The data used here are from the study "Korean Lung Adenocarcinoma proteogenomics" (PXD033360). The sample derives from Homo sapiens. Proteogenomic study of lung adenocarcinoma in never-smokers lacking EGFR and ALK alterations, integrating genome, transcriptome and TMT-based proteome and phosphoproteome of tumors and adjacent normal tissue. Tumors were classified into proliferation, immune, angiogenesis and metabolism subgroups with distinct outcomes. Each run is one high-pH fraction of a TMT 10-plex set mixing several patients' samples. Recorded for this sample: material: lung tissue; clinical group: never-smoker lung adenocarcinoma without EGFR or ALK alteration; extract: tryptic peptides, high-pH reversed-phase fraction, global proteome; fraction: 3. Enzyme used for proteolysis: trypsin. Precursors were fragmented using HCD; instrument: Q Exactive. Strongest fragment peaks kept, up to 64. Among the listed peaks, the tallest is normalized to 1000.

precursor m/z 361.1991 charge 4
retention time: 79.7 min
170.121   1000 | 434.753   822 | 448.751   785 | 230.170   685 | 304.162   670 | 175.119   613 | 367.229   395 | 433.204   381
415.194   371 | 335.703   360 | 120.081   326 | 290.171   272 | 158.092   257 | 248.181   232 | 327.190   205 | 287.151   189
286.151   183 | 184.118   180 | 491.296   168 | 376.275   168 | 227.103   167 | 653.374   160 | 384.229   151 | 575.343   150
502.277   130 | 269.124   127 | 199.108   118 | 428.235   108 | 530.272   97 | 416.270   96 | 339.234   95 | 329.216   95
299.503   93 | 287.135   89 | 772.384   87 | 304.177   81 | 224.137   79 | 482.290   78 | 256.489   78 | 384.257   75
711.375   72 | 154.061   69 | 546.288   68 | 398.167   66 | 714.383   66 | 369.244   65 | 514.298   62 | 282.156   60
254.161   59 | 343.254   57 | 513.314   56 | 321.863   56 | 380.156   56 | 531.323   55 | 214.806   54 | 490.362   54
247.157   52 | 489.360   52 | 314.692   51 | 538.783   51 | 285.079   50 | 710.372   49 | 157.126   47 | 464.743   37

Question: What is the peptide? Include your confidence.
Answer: [TMT6plex]-HFRPELEER (confidence 99%)

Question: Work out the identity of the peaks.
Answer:
y1 +R: 175.119
y2 +E: 304.162
y3 +E: 433.204
y4 +L: 546.288
y6 +PE: 772.384
y7++ +R: 464.743
b1 +[TMT6plex]-H: 367.229
b1++: 184.118
b2 +F: 514.298
b3++ +R: 335.703
b3+++: 224.137
b4++ +P: 384.229
b4+++: 256.489
b5++ +E: 448.751
b5+++: 299.503
y1-NH3: 158.092
y2-H2O: 286.151
y2-NH3: 287.135
y3-H2O: 415.194
b3-NH3: 653.374
b3-NH3++: 327.190
a1: 339.234
internal PE-CO: 199.108
internal PE: 227.103
internal RP: 254.161
internal FR: 304.177
internal FRPE: 530.272
imm F: 120.081
tag ion: 230.170

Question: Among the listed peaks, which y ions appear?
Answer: y1, y2, y3, y4, y6 and y7.

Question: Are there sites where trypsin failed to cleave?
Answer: There are none.

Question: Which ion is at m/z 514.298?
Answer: mz=514.298; ion=b2; description=the first 2 residues (HF), charge 1+

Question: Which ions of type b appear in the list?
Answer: b1, b2, b3, b4 and b5.